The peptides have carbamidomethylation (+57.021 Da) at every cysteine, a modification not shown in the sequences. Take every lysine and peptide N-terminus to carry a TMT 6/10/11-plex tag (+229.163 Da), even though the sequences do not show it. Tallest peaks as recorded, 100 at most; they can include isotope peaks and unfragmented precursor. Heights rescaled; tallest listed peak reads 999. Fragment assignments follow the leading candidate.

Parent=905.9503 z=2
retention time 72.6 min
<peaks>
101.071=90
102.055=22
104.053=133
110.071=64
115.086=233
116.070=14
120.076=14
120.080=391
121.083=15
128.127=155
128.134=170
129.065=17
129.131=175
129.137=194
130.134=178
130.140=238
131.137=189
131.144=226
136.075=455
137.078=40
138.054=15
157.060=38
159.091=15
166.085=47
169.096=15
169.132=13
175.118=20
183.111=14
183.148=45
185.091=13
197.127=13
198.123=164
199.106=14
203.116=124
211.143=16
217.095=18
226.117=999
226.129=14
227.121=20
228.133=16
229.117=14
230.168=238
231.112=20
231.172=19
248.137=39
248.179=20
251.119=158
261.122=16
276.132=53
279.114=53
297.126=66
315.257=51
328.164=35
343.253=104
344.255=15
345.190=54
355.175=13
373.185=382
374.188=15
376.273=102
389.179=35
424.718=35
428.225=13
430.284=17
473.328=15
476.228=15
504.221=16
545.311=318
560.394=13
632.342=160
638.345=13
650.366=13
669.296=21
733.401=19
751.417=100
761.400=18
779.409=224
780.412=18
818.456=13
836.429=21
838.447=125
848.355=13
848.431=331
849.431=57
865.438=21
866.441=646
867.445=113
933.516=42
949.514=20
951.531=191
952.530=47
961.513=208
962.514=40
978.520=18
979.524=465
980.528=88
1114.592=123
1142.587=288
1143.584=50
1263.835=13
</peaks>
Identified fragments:
m/z 166.085: y1
m/z 297.126: y2
m/z 669.296: y5
m/z 343.253: b1
m/z 430.284: b2
m/z 545.311: b3
m/z 632.342: b4
m/z 779.409: b5
m/z 866.441: b6
m/z 979.524: b7
m/z 1142.587: b8
m/z 279.114: y2-H2O
m/z 761.400: b5-H2O
m/z 848.431: b6-H2O
m/z 961.513: b7-H2O
m/z 315.257: a1
m/z 751.417: a5
m/z 838.447: a6
m/z 951.531: a7
m/z 1114.592: a8
m/z 198.123: int PQ-CO
m/z 226.117: int PQ
m/z 248.137: int QF-CO
m/z 261.122: int YP
m/z 276.132: int QF
m/z 373.185: int PQF
m/z 389.179: int YPQ
m/z 504.221: int PQFM
m/z 101.071: immonium Q
m/z 104.053: immonium M
m/z 120.080: immonium F
m/z 136.075: immonium Y
m/z 230.168: tag ion
m/z 128.127: reporter ion
m/z 128.134: reporter ion
m/z 129.131: reporter ion
m/z 129.137: reporter ion
m/z 130.134: reporter ion
m/z 130.140: reporter ion
m/z 131.137: reporter ion
m/z 131.144: reporter ion
m/z 121.083: immonium F 13C
m/z 137.078: immonium Y 13C
m/z 227.121: int PQ 13C
m/z 231.172: tag ion 13C
m/z 344.255: b1 13C
m/z 374.188: int PQF 13C
m/z 780.412: b5 13C
m/z 849.431: b6-H2O 13C
m/z 867.445: b6 13C
m/z 952.530: a7 13C
m/z 962.514: b7-H2O 13C
m/z 980.528: b7 13C
m/z 1143.584: b8 13C
Peptide candidates: {"LSDSFSLYPQFMF": "high"}
Modifications: only the fixed ones; Molecular formula: C84[13C]4H124N15[15N]O23S; Calculated monoisotopic mass: 1809.8850 Da; Mass error: +0.6 ppm; Matched intensity: 85%; Species: Homo sapiens; Observed mass: 1809.886 Da; Specificity: one end was not made by the enzyme; Residues the ladder does not order: P9-F11

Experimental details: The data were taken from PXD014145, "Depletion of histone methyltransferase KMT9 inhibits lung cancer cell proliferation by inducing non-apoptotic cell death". In terms of species, the sample is from Homo sapiens. Experimental condition: strain: A549; material: cells; time: 3 days after transfection; medium: DMEM with 10% fetal calf serum; mixed conditions: siControl and siKMT9alpha knock-down, 4 replicates each. The digestion used trypsin. Acquisition details: instrument Q Exactive, fragmentation HCD.